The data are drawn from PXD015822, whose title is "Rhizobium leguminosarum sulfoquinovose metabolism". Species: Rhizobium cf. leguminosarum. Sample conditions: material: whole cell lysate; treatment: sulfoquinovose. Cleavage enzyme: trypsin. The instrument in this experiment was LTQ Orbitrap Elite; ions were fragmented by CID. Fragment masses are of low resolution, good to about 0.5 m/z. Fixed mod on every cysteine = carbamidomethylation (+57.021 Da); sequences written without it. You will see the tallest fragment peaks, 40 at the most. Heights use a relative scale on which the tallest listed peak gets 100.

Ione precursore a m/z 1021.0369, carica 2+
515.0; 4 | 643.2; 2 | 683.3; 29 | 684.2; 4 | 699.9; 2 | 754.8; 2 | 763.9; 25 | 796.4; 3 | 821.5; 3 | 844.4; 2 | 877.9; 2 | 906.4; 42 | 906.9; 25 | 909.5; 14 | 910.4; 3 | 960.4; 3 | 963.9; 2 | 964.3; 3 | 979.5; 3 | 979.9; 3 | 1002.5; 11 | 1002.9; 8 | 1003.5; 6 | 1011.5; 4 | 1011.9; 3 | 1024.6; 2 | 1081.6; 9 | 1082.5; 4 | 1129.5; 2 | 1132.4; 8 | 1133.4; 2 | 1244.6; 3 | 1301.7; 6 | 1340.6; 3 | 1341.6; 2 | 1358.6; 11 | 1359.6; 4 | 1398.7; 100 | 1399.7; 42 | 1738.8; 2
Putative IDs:
1. NDGLDKPGYGDLIPVLAAGR (secure)
Modified residues: none | Formula: C90H145N25O29 | Precursor error: -2.3 ppm | Explained intensity: 83% | Cleavages seen: 14 of 19 | Residues the ladder does not order: P14-A17, A18-R20
Peak identities: [(683.3, "y7+"), (796.4, "y8+"), (909.5, "y9+"), (1024.6, "y10+"), (1081.6, "y11+"), (1244.6, "y12+"), (1301.7, "y13+"), (1398.7, "y14+"), (699.9, "y14++"), (763.9, "y15++"), (821.5, "y16++"), (877.9, "y17++"), (906.4, "y18++"), (963.9, "y19++"), (515.0, "b5+"), (643.2, "b6+"), (960.4, "b9+"), (1132.4, "b11+"), (1358.6, "b13+"), (1738.8, "b17+"), (754.8, "y15-H2O++"), (1340.6, "b13-H2O+"), (1011.9, "parent-H2O++"), (684.2, "y7+ 13C"), (910.4, "y9+ 13C"), (1082.5, "y11+ 13C"), (1133.4, "b11+ 13C"), (1359.6, "b13+ 13C"), (1399.7, "y14+ 13C")]